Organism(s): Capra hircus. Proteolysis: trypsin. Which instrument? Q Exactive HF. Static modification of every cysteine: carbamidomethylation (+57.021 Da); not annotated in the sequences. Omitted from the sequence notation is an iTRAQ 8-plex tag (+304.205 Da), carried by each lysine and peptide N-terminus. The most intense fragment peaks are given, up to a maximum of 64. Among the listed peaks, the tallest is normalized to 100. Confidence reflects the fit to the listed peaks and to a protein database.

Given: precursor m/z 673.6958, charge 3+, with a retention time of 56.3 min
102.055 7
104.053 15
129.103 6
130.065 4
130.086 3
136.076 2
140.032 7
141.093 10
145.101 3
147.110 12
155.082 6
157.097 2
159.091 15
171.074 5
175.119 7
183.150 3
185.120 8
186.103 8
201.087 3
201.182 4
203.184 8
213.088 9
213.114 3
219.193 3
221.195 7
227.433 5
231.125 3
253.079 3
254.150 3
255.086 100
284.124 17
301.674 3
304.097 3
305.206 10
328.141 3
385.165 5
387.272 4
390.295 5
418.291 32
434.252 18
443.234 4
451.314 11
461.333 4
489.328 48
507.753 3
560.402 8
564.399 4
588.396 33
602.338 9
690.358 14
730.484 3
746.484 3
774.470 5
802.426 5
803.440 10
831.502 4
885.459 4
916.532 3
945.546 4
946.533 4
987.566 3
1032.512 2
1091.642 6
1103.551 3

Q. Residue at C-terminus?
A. Arginine, R.

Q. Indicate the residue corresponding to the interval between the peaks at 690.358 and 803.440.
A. The two peaks differ by 113.082; this matches leucine or isoleucine (L/I), residue mass 113.084.

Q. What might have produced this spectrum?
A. EPAAETEALLGMDLVR, probability 0.99

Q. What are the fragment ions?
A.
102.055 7 imm E
104.053 15 imm M
129.103 6 ?
130.065 4 ?
130.086 3 ?
136.076 2 ?
140.032 7 ?
141.093 10 ?
145.101 3 ?
147.110 12 ?
155.082 6 ?
157.097 2 ?
159.091 15 ?
171.074 5 ?
175.119 7 y1
183.150 3 ?
185.120 8 ?
186.103 8 ?
201.087 3 ?
201.182 4 ?
203.184 8 ?
213.088 9 ?
213.114 3 ?
219.193 3 ?
221.195 7 ?
227.433 5 ?
231.125 3 ?
253.079 3 ?
254.150 3 ?
255.086 100 ?
284.124 17 ?
301.674 3 ?
304.097 3 ?
305.206 10 ?
328.141 3 ?
385.165 5 ?
387.272 4 y3
390.295 5 ?
418.291 32 ?
434.252 18 b1
443.234 4 ?
451.314 11 ?
461.333 4 ?
489.328 48 ?
507.753 3 ?
560.402 8 ?
564.399 4 ?
588.396 33 ?
602.338 9 b3
690.358 14 y6
730.484 3 ?
746.484 3 ?
774.470 5 ?
802.426 5 b5
803.440 10 y7
831.502 4 ?
885.459 4 b6-H2O
916.532 3 y8
945.546 4 ?
946.533 4 ?
987.566 3 y9
1032.512 2 b7
1091.642 6 ?
1103.551 3 b8

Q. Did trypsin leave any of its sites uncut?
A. No missed cleavages.

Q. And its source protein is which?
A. Secernin 1 (A0A8C2NF54), residues 109 to 124 (not unique: other genes encoding it, 4).